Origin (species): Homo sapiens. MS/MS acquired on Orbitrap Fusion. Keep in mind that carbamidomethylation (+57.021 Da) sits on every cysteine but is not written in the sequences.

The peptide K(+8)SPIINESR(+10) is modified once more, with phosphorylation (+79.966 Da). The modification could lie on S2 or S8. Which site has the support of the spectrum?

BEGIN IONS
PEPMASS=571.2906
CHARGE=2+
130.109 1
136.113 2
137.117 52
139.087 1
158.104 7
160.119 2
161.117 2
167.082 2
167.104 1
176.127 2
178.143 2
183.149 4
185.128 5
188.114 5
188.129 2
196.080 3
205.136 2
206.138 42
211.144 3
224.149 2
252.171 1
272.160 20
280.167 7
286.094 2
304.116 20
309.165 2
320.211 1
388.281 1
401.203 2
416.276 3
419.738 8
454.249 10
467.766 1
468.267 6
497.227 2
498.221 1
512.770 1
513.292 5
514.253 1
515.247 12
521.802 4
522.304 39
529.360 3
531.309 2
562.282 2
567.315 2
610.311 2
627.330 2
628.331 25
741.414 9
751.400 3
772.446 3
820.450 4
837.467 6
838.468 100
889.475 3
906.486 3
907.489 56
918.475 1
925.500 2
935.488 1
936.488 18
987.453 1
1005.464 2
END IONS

Answer: S2 (K(+8)S(ph)PIINESR(+10)). Supporting ion data: b_2 at 304.116, y_5 at 628.331 and y_7 at 838.468. Fit: S2, not S8.

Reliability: 99%
Assignments: 183.15 (internal-PI-CO); 185.13 (y_1); 206.14 (b_2-H3PO4); 211.14 (internal-PI); 272.16 (y_2); 304.12 (b_2); 401.20 (y_3); 416.28 (b_4-H3PO4); 419.74 (y_7^2); 454.25 (y_8-H3PO4^2); 497.23 (b_4-NH3); 498.22 (y_4-NH3); 514.25 (b_4); 515.25 (y_4); 522.30 (parent-H3PO4^2); 529.36 (b_5-H3PO4); 562.28 (parent-H2O^2); 567.32 (internal-PIINE); 610.31 (b_5-NH3); 628.33 (y_5); 741.41 (y_6); 772.45 (b_7-H3PO4); 820.45 (y_7-H2O); 838.47 (y_7); 907.49 (y_8-H3PO4); 987.45 (y_8-H2O); 1005.46 (y_8)